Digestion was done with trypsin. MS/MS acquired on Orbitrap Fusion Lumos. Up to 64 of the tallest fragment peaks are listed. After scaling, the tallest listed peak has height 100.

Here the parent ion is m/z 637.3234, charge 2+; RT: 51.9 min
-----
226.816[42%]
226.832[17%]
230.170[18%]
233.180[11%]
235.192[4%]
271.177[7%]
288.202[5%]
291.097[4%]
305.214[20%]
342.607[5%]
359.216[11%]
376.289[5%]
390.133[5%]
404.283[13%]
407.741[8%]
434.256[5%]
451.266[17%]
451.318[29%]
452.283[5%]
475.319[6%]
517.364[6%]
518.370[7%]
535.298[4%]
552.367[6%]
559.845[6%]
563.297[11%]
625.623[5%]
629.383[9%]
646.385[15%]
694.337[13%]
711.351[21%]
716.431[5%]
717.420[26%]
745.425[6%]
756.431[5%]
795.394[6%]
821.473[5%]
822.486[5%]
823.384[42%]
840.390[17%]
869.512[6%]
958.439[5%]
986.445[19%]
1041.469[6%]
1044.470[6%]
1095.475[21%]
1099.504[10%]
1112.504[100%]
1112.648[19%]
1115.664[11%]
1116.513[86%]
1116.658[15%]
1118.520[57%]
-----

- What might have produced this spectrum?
  (tmtpro)-EEMEYIR (prob. 99%)

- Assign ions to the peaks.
  271.177 is y2-NH3; 288.202 is y2; 305.214 is tag ion; 434.256 is b1; 451.266 is y3; 535.298 is a2; 563.297 is b2; 694.337 is b3; 711.351 is y5; 823.384 is b4; 840.390 is y6; 986.445 is b5

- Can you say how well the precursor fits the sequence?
  The theoretical m/z is 637.3245, which gives an error of -1.8 ppm.

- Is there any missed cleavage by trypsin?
  Zero.